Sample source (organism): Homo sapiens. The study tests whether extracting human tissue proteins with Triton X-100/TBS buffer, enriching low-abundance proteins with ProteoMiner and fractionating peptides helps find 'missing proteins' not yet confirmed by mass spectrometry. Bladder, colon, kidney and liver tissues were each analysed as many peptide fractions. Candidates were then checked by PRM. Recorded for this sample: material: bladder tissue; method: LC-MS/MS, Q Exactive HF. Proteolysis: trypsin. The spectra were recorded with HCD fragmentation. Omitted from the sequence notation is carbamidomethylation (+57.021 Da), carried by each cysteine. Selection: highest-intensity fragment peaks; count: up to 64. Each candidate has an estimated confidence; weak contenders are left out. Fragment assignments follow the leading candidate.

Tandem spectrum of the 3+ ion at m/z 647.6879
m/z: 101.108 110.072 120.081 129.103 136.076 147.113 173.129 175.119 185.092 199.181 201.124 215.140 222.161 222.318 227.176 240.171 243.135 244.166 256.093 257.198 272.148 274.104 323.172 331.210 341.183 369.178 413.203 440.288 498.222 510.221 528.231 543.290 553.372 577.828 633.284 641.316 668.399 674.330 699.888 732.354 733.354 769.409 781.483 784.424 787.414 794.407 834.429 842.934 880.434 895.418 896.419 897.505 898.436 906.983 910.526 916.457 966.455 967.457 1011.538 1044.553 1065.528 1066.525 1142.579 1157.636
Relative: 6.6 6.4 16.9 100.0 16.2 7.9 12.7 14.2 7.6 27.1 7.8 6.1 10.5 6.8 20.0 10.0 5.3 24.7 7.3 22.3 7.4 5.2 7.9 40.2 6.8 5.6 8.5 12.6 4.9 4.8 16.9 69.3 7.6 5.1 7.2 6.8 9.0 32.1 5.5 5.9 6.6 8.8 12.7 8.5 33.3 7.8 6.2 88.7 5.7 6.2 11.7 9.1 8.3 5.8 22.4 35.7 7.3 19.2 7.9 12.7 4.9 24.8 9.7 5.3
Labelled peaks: 175.12 = y1 +R; 331.21 = y3 +VG; 543.29 = y5 +PD; 272.15 = y5++; 674.33 = y6 +M; 787.41 = y7 +L; 916.46 = y8 +E; 1044.55 = y9 +K; 1157.64 = y10 +L; 794.41 = y14++; 842.93 = y15++ +P; 906.98 = y16++ +K; 257.20 = b2 +KK; 129.10 = b2++; 784.42 = b7; 897.51 = b8 +L; 577.83 = b10++ +KE; 699.89 = b12++ +LM; 769.41 = y7-H2O; 240.17 = b2-NH3; 101.11 = a1; 173.13 = internal SL-CO; 185.09 = internal PS; 201.12 = internal SL; 215.14 = internal EL-CO; 243.14 = internal EL; 369.18 = internal PDVG; 413.20 = internal PSLD; 528.23 = internal PSLDD; 641.32 = internal PSLDDL
Putative peptide: KKPSLDDLKELMPDVGR (prob. 0.99)
Mods: none | Formula: C84H145N23O27S | Theoretical neutral mass: 1940.0401 Da | Cleavages seen: 11 of 16 | Protein match: Probable E3 ubiquitin-protein ligase HERC4 (HERC4, Q5GLZ8) | Location: 827-843 | Neutral mass: 1940.042 Da | Residues the ladder does not order: S4-D7, P13-D14, V15-G16